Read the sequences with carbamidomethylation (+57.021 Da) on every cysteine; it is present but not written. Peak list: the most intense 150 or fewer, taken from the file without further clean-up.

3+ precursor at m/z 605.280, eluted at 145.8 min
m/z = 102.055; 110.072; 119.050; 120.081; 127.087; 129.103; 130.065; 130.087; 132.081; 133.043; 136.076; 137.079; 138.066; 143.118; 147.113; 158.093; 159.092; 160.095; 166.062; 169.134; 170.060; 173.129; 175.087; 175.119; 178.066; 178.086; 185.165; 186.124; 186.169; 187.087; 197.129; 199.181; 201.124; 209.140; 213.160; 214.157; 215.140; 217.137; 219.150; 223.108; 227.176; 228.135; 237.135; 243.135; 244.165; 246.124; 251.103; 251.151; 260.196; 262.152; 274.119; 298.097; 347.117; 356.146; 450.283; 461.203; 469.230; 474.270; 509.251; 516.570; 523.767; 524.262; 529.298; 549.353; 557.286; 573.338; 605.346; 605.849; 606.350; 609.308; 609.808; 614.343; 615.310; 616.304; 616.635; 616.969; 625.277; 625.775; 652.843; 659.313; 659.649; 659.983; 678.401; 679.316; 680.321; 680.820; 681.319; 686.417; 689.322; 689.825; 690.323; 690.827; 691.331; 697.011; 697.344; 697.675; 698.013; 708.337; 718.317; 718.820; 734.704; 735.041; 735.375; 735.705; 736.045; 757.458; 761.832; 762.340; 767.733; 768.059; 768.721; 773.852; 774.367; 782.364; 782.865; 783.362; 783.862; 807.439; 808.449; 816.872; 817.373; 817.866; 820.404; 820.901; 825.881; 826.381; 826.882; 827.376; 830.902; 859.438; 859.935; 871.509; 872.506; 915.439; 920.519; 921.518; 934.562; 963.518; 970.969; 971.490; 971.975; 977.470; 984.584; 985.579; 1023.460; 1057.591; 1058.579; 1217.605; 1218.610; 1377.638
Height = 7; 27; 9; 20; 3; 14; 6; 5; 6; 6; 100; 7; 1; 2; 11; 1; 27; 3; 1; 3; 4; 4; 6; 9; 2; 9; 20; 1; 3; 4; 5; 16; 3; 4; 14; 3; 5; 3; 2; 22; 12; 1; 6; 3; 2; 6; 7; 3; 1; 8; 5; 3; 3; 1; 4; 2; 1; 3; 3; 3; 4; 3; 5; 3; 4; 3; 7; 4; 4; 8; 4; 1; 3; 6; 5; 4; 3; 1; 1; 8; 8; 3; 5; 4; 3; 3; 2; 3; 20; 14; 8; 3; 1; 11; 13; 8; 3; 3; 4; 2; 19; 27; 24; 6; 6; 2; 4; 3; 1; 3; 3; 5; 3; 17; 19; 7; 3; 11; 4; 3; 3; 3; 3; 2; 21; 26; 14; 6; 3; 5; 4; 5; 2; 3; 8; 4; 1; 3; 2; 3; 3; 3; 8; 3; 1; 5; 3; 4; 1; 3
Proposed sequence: YSWCCHLEEVFRK
Match confidence: 0.90
Share of listed intensity explained: 52%
Neutral mass: 1812.818 Da
Fragment annotation:
y1+ 147.113
y3+ 450.283
y4+ 549.353
y5+ 678.401
y6+ 807.439
y7+ 920.519
y8+ 1057.591
y8++ 529.298
y9+ 1217.605
y9++ 609.308
y10+ 1377.638
y10++ 689.322
y11++ 782.364
y12++ 825.881
b2+ 251.103
y1-H2O+ 129.103
y1-NH3+ 130.087
y10-NH3++ 680.820
y11-NH3++ 773.852
y12-H2O++ 816.872
y12-NH3++ 817.373
a2+ 223.108
LE-CO internal 215.140
LE internal 243.135
SW-CO internal 246.124
HL internal 251.151
SW internal 274.119
CH internal 298.097
WC internal 347.117
immonium E 102.055
immonium H 110.072
immonium F 120.081
immonium C(cam) 133.043
immonium Y 136.076
immonium W 159.092
immonium Y iso1 137.079
immonium W iso1 160.095
y9++ iso1 609.808
y10-NH3++ iso1 681.319
y10++ iso1 689.825
y10++ iso2 690.323
y10++ iso3 690.827
y11++ iso1 782.865
y11++ iso2 783.362
y11++ iso3 783.862
y6+ iso1 808.449
y12++ iso1 826.381
y12++ iso2 826.882
y7+ iso1 921.518
y9+ iso1 1218.610

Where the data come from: Source species: Homo sapiens. The sample: material: cells; extract: HLA class I bound peptides (immunoprecipitation); fraction: SCX fraction 3. MS/MS fragmentation: HCD.